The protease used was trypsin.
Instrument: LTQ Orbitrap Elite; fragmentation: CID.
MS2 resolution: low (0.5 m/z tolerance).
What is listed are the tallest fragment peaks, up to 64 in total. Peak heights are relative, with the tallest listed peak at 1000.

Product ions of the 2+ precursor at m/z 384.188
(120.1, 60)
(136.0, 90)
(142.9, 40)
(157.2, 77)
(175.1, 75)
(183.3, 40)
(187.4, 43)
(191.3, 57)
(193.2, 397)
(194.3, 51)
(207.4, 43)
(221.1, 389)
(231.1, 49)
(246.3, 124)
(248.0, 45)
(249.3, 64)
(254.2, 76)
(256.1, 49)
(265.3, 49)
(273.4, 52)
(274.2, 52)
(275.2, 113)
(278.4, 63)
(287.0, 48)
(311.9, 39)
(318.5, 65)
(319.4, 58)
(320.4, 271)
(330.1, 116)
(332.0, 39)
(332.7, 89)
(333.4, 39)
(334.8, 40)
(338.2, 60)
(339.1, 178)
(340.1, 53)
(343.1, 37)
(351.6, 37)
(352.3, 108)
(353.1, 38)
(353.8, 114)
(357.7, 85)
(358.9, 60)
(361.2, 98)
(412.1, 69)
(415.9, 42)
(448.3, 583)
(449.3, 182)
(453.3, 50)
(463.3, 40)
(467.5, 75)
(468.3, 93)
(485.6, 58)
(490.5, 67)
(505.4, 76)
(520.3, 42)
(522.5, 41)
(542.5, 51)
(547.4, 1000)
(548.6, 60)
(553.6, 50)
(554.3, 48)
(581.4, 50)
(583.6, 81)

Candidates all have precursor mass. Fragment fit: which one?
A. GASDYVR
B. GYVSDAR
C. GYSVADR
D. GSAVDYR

B, GYVSDAR. b and y ions with a match: 3 for A, 9 for B, 5 for C and 4 for D.

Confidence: firm
Ion assignments:
immonium Y	136.0
y1	175.1
a2	193.2
b2	221.1
y2	246.3
b3	320.4
y3	361.2
y4	448.3
y4 isotope	449.3
y5	547.4
y5 isotope	548.6